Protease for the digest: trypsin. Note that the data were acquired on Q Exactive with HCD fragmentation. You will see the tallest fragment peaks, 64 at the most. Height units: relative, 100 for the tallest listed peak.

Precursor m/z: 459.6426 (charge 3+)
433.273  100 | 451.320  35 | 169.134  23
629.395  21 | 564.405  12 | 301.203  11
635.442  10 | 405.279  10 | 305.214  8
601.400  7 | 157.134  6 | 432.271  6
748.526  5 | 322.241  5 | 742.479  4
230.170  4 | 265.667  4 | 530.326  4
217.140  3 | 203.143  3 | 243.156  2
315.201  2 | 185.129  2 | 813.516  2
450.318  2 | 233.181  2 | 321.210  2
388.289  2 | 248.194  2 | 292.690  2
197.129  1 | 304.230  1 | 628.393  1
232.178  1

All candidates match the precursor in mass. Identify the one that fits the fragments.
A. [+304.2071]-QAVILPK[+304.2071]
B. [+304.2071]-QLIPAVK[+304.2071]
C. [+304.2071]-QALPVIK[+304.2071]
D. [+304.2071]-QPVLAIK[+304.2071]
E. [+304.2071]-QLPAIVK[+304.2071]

The peptide is [+304.2071]-QPVLAIK[+304.2071] (D). Tally of matched b and y ions: 2 for A, 2 for B, 4 for C, 9 for D and 2 for E.

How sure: 0.99
Fragment matches: 451.320: y1, 564.405: y2, 635.442: y3, 748.526: y4, 433.273: b1, 530.326: b2, 629.395: b3, 742.479: b4, 813.516: b5, 405.279: a1, 601.400: a3, 157.134: int. LA-CO, 169.134: int. PV-CO, 185.129: int. LA, 197.129: int. PV, 305.214: whole tag